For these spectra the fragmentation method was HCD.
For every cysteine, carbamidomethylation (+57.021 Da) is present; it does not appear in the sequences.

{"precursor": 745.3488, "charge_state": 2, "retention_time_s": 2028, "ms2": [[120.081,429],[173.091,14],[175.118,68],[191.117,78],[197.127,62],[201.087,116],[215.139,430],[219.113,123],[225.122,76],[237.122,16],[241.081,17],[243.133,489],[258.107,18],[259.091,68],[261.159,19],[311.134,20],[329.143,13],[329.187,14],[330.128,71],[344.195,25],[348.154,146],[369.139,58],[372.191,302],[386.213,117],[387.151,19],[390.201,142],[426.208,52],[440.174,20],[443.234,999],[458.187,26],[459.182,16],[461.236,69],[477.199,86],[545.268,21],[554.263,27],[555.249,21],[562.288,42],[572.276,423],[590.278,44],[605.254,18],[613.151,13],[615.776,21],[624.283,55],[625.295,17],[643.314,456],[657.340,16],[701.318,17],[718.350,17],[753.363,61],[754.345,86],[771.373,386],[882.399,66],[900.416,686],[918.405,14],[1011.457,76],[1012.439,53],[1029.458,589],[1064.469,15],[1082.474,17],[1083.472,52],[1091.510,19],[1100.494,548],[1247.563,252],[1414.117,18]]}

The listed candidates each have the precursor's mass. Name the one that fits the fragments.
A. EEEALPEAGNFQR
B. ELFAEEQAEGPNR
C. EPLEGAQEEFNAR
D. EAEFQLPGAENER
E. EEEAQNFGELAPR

B, i.e. ELFAEEQAEGPNR.

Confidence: 0.99
Assigned peaks: immonium F = 120.081; int(AE-CO) = 173.091; y1 = 175.118; int(FA-CO) = 191.117; int(AE) = 201.087; a2 = 215.139; int(FA) = 219.113; b2-H2O = 225.122; int(EE-H2O) = 241.081; b2 = 243.133; int(EQ) = 258.107; int(EE) = 259.091; int(LF) = 261.159; int(EQA-H2O) = 311.134; int(EQA) = 329.143; int(AEE) = 330.128; int(FAE) = 348.154; int(EEQ-H2O) = 369.139; b3-H2O = 372.191; y3 = 386.213; int(EEQ) = 387.151; b3 = 390.201; y4-NH3 = 426.208; y4 = 443.234; int(AEEQ) = 458.187; b4 = 461.236; int(FAEE) = 477.199; y5-H2O = 554.263; y5-NH3 = 555.249; a5 = 562.288; y5 = 572.276; b5 = 590.278; y11-NH3++ = 615.776; y11++ = 624.283; y6 = 643.314; b6-H2O = 701.318; y7-H2O = 753.363; y7-NH3 = 754.345; y7 = 771.373; y8-H2O = 882.399; y8 = 900.416; y9-NH3 = 1012.439; y9 = 1029.458; y10-H2O = 1082.474; y10-NH3 = 1083.472; y10 = 1100.494; y11 = 1247.563